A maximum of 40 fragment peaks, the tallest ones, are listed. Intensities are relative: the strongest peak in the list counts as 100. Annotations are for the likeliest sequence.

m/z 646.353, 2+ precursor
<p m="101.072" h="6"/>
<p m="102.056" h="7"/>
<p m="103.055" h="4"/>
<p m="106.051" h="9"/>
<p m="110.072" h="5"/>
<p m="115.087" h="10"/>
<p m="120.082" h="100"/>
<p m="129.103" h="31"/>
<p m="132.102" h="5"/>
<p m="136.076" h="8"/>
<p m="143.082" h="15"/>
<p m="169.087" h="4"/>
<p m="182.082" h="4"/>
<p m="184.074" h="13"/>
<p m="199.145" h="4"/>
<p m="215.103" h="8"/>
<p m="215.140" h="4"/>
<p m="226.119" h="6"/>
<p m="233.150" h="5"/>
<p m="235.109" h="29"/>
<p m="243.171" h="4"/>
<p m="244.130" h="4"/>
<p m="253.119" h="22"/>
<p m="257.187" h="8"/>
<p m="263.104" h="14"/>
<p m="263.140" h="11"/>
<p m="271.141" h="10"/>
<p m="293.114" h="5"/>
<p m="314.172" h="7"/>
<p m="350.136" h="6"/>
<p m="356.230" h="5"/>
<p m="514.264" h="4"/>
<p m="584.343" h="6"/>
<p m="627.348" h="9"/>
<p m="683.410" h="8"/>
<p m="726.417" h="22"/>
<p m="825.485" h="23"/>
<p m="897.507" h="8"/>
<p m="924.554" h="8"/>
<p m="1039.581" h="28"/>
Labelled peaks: 106.051 [y(1)], 253.119 [y(2)], 143.082 [b(2)], 271.141 [b(4)], 514.264 [b(6)], 627.348 [b(7)], 726.417 [b(8)], 825.485 [b(9)], 924.554 [b(10)], 1039.581 [b(11)], 235.109 [y(2)-H2O], 350.136 [y(3)-H2O], 115.087 [a(2)], 199.145 [int. VV], 215.103 [int. VD], 244.130 [int. DK], 263.104 [int. DF], 314.172 [int. VVD], 120.082 [imm. F]
Best hit: AAAGDKLVVVDFS
How sure: 99%
Theoretical neutral mass: 1290.6820 Da | Cleavages seen: 9 of 12 | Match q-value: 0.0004 | Source protein: Thioredoxin (Txn, P10639) | Species: Mus musculus | Measured neutral mass: 1290.691 Da

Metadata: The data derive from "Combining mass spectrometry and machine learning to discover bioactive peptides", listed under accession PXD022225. The sample was taken from Mus musculus. Peptidome map of seven metabolically active mouse tissues (liver, muscle, ileum, brain, pancreas, epididymal and subcutaneous fat) from four diabetes-research mouse groups: leptin receptor-deficient db/db versus db/+ on C57BL/KS, and C57BL/6J on low-fat versus high-fat diet, with 12 animals per group. The data were used to train a machine learning model that ranks candidate bioactive peptides, some of which were then tested for function. Heat-stabilized tissue extracted with 0.5% acetic acid or 6 M urea, 10 kDa MWCO filtration, C8 StageTips, no reduction/alkylation; nano-LC C18 160 min gradient on Q Exactive/QE HF, top6 HCD DDA. Experimental condition: material: brain; strain: C57BL/KS; genotype: Lepr db/+; health: lean control; time: age 15 weeks. Take into account that no protease digestion was applied to these peptides. The spectra were recorded with HCD fragmentation.